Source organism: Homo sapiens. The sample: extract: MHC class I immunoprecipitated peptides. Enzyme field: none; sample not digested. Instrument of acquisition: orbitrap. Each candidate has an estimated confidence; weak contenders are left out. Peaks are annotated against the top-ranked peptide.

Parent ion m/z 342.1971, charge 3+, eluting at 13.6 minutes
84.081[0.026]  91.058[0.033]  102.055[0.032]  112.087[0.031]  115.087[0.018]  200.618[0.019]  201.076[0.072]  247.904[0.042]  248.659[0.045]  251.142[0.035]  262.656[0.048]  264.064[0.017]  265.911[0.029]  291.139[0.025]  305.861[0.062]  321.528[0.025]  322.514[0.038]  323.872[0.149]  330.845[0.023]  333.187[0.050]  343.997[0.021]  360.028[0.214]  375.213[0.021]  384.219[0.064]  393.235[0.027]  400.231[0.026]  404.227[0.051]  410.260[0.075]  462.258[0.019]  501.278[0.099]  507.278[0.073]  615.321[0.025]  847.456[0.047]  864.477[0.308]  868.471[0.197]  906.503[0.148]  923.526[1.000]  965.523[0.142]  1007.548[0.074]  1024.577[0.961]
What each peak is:
- 102.055: y1-H2O
- 112.087: imm. R-NH3
- 251.142: y5++
- 262.656: b4++
- 333.187: y3
- 375.213: b7++
- 393.235: b3-NH3
- 404.227: y4
- 410.260: b3
- 501.278: y5
- 507.278: b4-NH3
- 615.321: y6
- 868.471: y8
- 1024.577: precursor
Top candidate: RPRNPAGRT
Confidence: 0.99
Modified residues: none | Formula: C41H73N19O12 | Mass error: +0.8 ppm | Explained intensity: 39% | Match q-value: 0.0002 | Protein match: ADP-ribose pyrophosphatase, mitochondrial (NUDT9, Q9BW91) | Protein positions: 146-154 | Taxon: Homo sapiens | Neutral mass: 1023.569 Da